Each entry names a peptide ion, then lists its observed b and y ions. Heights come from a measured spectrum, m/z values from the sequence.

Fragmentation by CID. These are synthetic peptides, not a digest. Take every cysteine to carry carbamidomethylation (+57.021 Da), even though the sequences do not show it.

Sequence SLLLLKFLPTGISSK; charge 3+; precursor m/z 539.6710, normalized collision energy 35
```
201.123(214) [b_2]
234.145(7) [y_2]
246.145(10) [y_5²⁺]
314.207(171) [b_3]
321.177(11) [y_3]
345.195(692) [y_7²⁺]
401.737(45) [y_8²⁺]
408.273(85) [b_7²⁺]
427.292(211) [b_4]
434.261(41) [y_4]
464.815(307) [b_8²⁺]
475.271(64) [y_9²⁺]
491.282(94) [y_5]
513.341(111) [b_9²⁺]
539.319(2) [y_10²⁺]
540.376(21) [b_5]
563.865(32) [b_10²⁺]
592.330(82) [y_6]
592.376(82) [b_11²⁺]
595.861(293) [y_11²⁺]
648.918(27) [b_12²⁺]
652.403(326) [y_12²⁺]
668.471(68) [b_6]
689.383(640) [y_7]
692.434(34) [b_13²⁺]
708.945(999) [y_13²⁺]
735.950(212) [b_14²⁺]
765.487(17) [y_14²⁺]
802.467(20) [y_8]
815.539(220) [b_7]
928.623(337) [b_8]
949.535(41) [y_9]
1025.676(3) [b_9]
1183.745(3) [b_11]
```

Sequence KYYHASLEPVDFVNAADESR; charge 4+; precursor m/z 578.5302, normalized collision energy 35
```
175.119(25) [y_1]
196.100(2) [y_3²⁺]
198.101(3) [b_4³⁺]
228.118(8) [b_3²⁺]
253.614(7) [y_4²⁺]
262.151(107) [y_2]
288.485(23) [b_7³⁺]
289.132(13) [y_5²⁺]
292.166(5) [b_2]
296.648(8) [b_4²⁺]
324.651(27) [y_6²⁺]
331.499(4) [b_8³⁺]
332.166(10) [b_5²⁺]
375.682(14) [b_6²⁺]
381.672(105) [y_7²⁺]
391.194(200) [y_3]
431.207(36) [y_8²⁺]
432.224(30) [b_7²⁺]
435.215(30) [b_11³⁺]
455.229(14) [b_3]
496.745(227) [b_8²⁺]
504.741(28) [y_9²⁺]
506.221(325) [y_4]
517.261(582) [b_13³⁺]
545.272(60) [b_9²⁺]
555.275(230) [b_14³⁺]
562.254(45) [y_10²⁺]
577.258(1) [y_5]
578.954(2) [b_15³⁺]
592.288(17) [b_4]
594.806(64) [b_10²⁺]
602.633(104) [b_16³⁺]
611.789(12) [y_11²⁺]
619.631(23) [y_17³⁺]
640.976(47) [b_17³⁺]
648.295(148) [y_6]
652.320(449) [b_11²⁺]
660.315(39) [y_12²⁺]
663.325(23) [b_5]
673.985(31) [y_18³⁺]
683.990(74) [b_18³⁺]
713.001(69) [b_19³⁺]
725.854(995) [b_12²⁺]
728.340(999) [y_19³⁺]
750.357(16) [b_6]
762.338(330) [y_7]
775.388(519) [b_13²⁺]
781.378(27) [y_14²⁺]
832.409(400) [b_14²⁺]
860.413(6) [y_16²⁺]
861.406(20) [y_8]
863.441(10) [b_7]
867.928(133) [b_15²⁺]
903.446(21) [b_16²⁺]
960.960(7) [b_17²⁺]
992.484(23) [b_8]
1008.474(3) [y_9]
1010.474(4) [y_18²⁺]
1025.481(5) [b_18²⁺]
1089.536(1) [b_9]
1123.501(3) [y_10]
1188.605(1) [b_10]
1303.632(1) [b_11]
```

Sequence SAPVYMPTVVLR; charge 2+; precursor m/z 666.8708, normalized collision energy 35
```
256.129(5) [b_3]
288.203(8) [y_2]
355.198(25) [b_4]
387.271(15) [y_3]
408.244(7) [y_7²⁺]
486.340(7) [y_4]
518.261(51) [b_5]
539.310(9) [y_9²⁺]
587.388(11) [y_5]
587.836(999) [y_10²⁺]
623.355(10) [y_11²⁺]
649.301(137) [b_6]
684.440(133) [y_6]
746.354(2) [b_7]
815.481(98) [y_7]
847.402(31) [b_8]
946.470(6) [b_9]
978.544(99) [y_8]
1045.539(9) [b_10]
1077.613(9) [y_9]
1158.623(10) [b_11]
1174.665(8) [y_10]
```

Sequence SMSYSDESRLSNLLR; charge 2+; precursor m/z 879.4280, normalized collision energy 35
```
288.203(48) [y_2]
306.112(12) [b_3]
401.287(29) [y_3]
436.277(9) [y_7²⁺]
469.175(23) [b_4]
479.793(410) [y_8²⁺]
515.330(66) [y_4]
522.209(4) [b_9²⁺]
544.315(999) [y_9²⁺]
556.207(23) [b_5]
602.362(279) [y_5]
622.267(21) [b_11²⁺]
645.344(49) [y_11²⁺]
671.234(20) [b_6]
715.446(213) [y_6]
726.876(118) [y_12²⁺]
735.830(43) [b_13²⁺]
770.392(183) [y_13²⁺]
792.372(30) [b_14²⁺]
800.277(50) [b_7]
871.547(391) [y_7]
887.309(4) [b_8]
958.579(95) [y_8]
1043.410(134) [b_9]
1087.622(39) [y_9]
1156.494(63) [b_10]
1202.649(6) [y_10]
1243.526(37) [b_11]
1289.681(9) [y_11]
1357.569(42) [b_12]
1452.744(3) [y_12]
1470.653(74) [b_13]
1583.737(226) [b_14]
```

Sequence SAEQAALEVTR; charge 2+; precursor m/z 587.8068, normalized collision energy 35
```
175.119(41) [y_1]
276.167(294) [y_2]
288.119(111) [b_3]
309.184(4) [y_5²⁺]
344.703(5) [y_6²⁺]
375.235(410) [y_3]
380.222(18) [y_7²⁺]
416.178(140) [b_4]
444.251(70) [y_8²⁺]
487.215(410) [b_5]
504.278(922) [y_4]
508.772(395) [y_9²⁺]
544.291(32) [y_10²⁺]
558.252(337) [b_6]
617.362(772) [y_5]
671.336(418) [b_7]
688.399(999) [y_6]
759.436(647) [y_7]
800.378(301) [b_8]
887.495(296) [y_8]
899.447(256) [b_9]
1000.495(147) [b_10]
1016.537(66) [y_9]
1087.574(1) [y_10]
```

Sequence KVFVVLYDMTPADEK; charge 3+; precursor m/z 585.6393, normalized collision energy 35
```
188.123(1) [b_3²⁺]
196.095(4) [y_3²⁺]
228.171(28) [b_2]
276.155(139) [y_2]
280.140(188) [y_5²⁺]
287.192(10) [b_5²⁺]
330.664(115) [y_6²⁺]
343.734(54) [b_6²⁺]
375.239(52) [b_3]
391.182(48) [y_3]
396.184(99) [y_7²⁺]
425.265(141) [b_7²⁺]
453.697(165) [y_8²⁺]
462.219(51) [y_4]
474.307(221) [b_4]
482.779(272) [b_8²⁺]
535.229(292) [y_9²⁺]
548.299(233) [b_9²⁺]
559.272(999) [y_5]
573.376(547) [b_5]
591.771(33) [y_10²⁺]
598.823(395) [b_10²⁺]
641.305(81) [y_11²⁺]
647.349(61) [b_11²⁺]
660.320(585) [y_6]
682.868(83) [b_12²⁺]
686.460(507) [b_6]
740.381(162) [b_13²⁺]
764.374(89) [y_13²⁺]
791.360(235) [y_7]
804.903(321) [b_14²⁺]
813.908(81) [y_14²⁺]
849.523(188) [b_7]
906.387(209) [y_8]
964.550(165) [b_8]
1069.451(72) [y_9]
1095.591(60) [b_9]
1182.535(5) [y_10]
1196.638(49) [b_10]
```

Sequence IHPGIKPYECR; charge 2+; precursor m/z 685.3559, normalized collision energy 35
```
251.150(84) [b_2]
335.150(47) [y_2]
348.203(1) [b_3]
372.232(1) [b_7²⁺]
405.224(5) [b_4]
426.705(6) [y_6²⁺]
464.192(2) [y_3]
483.247(3) [y_7²⁺]
511.758(5) [y_8²⁺]
518.285(21) [b_9²⁺]
518.309(21) [b_5]
560.284(999) [y_9²⁺]
627.255(6) [y_4]
628.814(28) [y_10²⁺]
646.404(21) [b_6]
724.308(100) [y_5]
743.456(1) [b_7]
852.403(47) [y_6]
906.520(2) [b_8]
965.487(10) [y_7]
1022.509(19) [y_8]
1035.562(35) [b_9]
1119.562(359) [y_9]
1195.593(3) [b_10]
```